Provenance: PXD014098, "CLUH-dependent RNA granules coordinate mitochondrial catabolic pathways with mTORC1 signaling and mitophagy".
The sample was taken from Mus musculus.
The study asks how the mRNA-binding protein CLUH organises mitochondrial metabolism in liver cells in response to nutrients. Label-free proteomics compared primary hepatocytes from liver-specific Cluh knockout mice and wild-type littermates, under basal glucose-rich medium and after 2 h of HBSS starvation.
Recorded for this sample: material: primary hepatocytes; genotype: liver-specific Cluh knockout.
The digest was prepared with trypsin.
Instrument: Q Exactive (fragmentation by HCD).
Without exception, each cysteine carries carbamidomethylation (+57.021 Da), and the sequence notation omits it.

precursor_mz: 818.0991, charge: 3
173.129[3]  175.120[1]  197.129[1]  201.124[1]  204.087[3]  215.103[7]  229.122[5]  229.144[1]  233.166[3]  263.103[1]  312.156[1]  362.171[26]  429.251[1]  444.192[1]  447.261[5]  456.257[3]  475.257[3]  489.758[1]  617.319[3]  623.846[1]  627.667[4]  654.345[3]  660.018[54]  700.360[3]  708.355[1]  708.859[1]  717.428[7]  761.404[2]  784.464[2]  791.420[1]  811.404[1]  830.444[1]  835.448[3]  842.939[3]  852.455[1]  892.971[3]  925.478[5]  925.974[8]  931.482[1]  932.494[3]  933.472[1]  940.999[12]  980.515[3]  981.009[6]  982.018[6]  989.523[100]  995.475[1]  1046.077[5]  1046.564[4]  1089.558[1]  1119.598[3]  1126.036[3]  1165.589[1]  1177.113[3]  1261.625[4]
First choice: VDFLPPVGVENREPADATIREK 90%
Chemical formula: C108H174N30O35
Theoretical neutral mass: 2451.2758 Da
Mass error: -0.1 ppm
Matched intensity: 56%
Bond coverage: 7 of 21
Assignments:
- y18++, 989.52
- b3+, 362.17
- y17++, 941.00
- b2+, 215.10
- y6+, 717.43
- y18-NH3++, 981.01
- y19++, 1046.08
- a4+, 447.26
- y21++, 1177.11
- b4+, 475.26
- y18-H2O++, 980.52
- y17-NH3++, 932.49
- y15++, 842.94
- y20++, 1119.60
- internal DF, 263.10
- internal PV, 197.13